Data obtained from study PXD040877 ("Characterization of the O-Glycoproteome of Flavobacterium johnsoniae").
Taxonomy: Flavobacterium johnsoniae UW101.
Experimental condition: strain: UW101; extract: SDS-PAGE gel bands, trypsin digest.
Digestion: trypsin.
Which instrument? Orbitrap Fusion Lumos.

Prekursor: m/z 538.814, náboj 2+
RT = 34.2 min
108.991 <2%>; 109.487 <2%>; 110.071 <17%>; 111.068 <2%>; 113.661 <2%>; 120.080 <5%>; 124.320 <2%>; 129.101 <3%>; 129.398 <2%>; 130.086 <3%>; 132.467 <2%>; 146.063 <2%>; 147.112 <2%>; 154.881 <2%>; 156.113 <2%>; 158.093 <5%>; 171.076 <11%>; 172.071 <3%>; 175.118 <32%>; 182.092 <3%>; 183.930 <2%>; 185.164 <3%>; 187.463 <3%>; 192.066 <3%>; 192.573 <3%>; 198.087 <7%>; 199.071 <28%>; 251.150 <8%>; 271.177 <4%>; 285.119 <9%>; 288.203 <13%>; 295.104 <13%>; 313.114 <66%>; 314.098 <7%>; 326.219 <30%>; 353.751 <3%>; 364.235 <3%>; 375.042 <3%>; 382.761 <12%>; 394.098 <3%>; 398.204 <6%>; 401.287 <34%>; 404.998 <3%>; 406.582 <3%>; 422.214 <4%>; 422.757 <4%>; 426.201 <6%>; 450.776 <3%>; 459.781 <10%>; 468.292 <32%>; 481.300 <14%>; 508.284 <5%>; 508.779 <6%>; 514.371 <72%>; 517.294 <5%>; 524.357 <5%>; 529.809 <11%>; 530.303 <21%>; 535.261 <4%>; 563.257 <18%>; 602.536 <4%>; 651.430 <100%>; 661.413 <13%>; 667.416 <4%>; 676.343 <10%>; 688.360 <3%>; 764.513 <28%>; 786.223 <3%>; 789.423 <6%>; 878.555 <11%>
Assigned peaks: [(175.12, "y1 +R"), (288.20, "y2 +I"), (401.29, "y3 +L"), (514.37, "y4 +L"), (651.43, "y5 +H"), (326.22, "y5++"), (764.51, "y6 +L"), (382.76, "y6++"), (878.56, "y7 +N"), (468.29, "y8++ +G"), (199.07, "b2 +(+26)-DG"), (313.11, "b3 +N"), (426.20, "b4 +L"), (563.26, "b5 +H"), (676.34, "b6 +L"), (789.42, "b7 +L"), (158.09, "y1-NH3"), (271.18, "y2-NH3"), (459.78, "y8-NH3++"), (295.10, "b3-H2O"), (171.08, "a2"), (285.12, "a3"), (398.20, "a4"), (535.26, "a5"), (529.81, "p-H2O++"), (530.30, "p-NH3++"), (172.07, "internal-GN"), (251.15, "internal-LH"), (364.24, "internal-LHL"), (422.21, "internal-GNLH"), (110.07, "imm(H)")]
Possible peptides:
- (+26)-DGNLHLLIR (90%)
PTMs: an acetaldehyde adduct on the N-terminus | Monoisotopic mass: 1075.6138 Da | Matched intensity: 81% | Backbone bonds with an ion: 8 of 8 | Source protein: Predicted carbohydrate binding protein (Fjoh_4174, A5FC88) | Precursor neutral mass: 1075.613 Da | Stretches of unproven order: none